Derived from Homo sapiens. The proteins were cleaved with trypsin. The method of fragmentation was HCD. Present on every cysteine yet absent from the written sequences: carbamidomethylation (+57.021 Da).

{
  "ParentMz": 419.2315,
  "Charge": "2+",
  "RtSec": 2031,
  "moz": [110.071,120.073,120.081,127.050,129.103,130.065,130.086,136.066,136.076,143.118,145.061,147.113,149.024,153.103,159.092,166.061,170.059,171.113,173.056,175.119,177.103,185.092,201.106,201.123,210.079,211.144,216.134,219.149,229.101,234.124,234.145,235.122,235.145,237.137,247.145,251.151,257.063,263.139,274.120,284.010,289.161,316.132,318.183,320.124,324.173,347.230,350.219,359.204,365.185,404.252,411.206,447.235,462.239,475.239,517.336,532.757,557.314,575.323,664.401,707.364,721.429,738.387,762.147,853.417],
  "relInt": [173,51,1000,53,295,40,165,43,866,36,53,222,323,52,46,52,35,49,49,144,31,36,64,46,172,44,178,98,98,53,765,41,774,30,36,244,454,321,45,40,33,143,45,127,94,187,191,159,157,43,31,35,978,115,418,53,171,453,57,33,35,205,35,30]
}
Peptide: VYLPMSK, probability 99%
Chemical formula: C39H64N8O10S | Share of listed intensity explained: 53% | Backbone bonds with an ion: 6 of 6 | From protein: Protein ripply3 (RIPPLY3, P57055) | Location: 81-87 | Stretches of unproven order: none
Fragment ions: {"462.239": "y(4)", "136.076": "immonium Y", "235.145": "a(2)", "234.145": "y(2)", "575.323": "y(5)", "263.139": "b(2)", "129.103": "y(1)-18", "147.113": "y(1)", "738.387": "y(6)", "216.134": "y(2)-18", "557.314": "y(5)-18", "130.086": "y(1)-17", "365.185": "y(3)", "316.132": "internal PMS", "229.101": "internal PM", "201.106": "internal PM-28", "211.144": "internal LP"}